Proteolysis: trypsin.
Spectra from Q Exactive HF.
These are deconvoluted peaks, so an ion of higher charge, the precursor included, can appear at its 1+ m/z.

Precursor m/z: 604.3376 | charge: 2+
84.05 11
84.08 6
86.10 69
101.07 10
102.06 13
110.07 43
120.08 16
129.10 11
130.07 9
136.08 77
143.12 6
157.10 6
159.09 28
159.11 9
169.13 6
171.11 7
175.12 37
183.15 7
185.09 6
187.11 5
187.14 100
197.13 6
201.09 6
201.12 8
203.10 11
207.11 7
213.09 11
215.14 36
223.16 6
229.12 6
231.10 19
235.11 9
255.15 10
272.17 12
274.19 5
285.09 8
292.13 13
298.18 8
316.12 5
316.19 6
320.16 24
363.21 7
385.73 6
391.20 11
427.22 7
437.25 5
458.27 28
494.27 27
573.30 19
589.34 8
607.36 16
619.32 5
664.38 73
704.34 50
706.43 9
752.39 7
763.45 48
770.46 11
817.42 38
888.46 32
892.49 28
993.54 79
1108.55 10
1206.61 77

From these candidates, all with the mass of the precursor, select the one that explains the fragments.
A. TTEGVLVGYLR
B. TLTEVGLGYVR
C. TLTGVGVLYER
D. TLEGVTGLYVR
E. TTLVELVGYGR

It's B: TLTEVGLGYVR.

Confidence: 0.99
What each peak is: 84.05 is imm E-H2O; 86.10 is imm L/I; 102.06 is imm E; 129.10 is VG-CO internal; 136.08 is imm Y; 143.12 is GL-CO internal; 157.10 is VG internal; 171.11 is GL internal; 175.12 is y1; 187.14 is a2; 197.13 is b2-H2O; 201.12 is EV-CO internal; 203.10 is TE-CO internal; 213.09 is TE-H2O internal; 215.14 is b2; 229.12 is EV internal; 231.10 is TE internal; 274.19 is y2; 298.18 is b3-H2O; 316.19 is b3; 320.16 is GYV internal; 391.20 is GLGY internal; 427.22 is b4-H2O; 437.25 is y3; 494.27 is y4; 607.36 is y5; 664.38 is y6; 763.45 is y7; 892.49 is y8; 993.54 is y9